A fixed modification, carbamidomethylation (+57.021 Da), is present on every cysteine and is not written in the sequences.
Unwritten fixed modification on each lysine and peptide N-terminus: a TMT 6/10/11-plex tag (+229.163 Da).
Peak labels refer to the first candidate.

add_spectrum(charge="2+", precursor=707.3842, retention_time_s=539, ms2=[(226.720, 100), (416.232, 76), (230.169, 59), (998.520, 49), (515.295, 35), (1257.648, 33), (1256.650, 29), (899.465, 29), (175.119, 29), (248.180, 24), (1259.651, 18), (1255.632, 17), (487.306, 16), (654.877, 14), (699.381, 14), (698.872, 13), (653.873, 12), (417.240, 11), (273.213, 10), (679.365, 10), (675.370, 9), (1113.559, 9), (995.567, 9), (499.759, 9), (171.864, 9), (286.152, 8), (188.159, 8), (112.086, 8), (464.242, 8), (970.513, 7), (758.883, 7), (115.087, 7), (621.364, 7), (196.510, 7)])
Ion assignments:
416.232,b_2
230.169,whole tag
998.520,b_8
515.295,b_3
899.465,y_8
175.119,y_1
487.306,y_4
699.381,b_5
698.872,p-NH3++
417.240,b_2 iso1
273.213,a_1
1113.559,y_10
499.759,y_9++
286.152,y_2-NH3
112.086,immonium R-NH3
970.513,a_8
Best hit: ADVPSNNAIQR (confident, 99%)
Formula: C56[13C]4H101N18[15N]O20
Error: -2.6 ppm
Cleavages seen: 7 of 10
Residues whose order the peaks leave open: P4-S5, I9-Q10

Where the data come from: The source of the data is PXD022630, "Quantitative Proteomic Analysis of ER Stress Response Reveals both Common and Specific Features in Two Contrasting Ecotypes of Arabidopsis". Sample organism: Arabidopsis thaliana. Recorded for this sample: material: whole seedlings. Enzymatic digestion was performed using trypsin. Instrument = Q Exactive; fragmentation = HCD.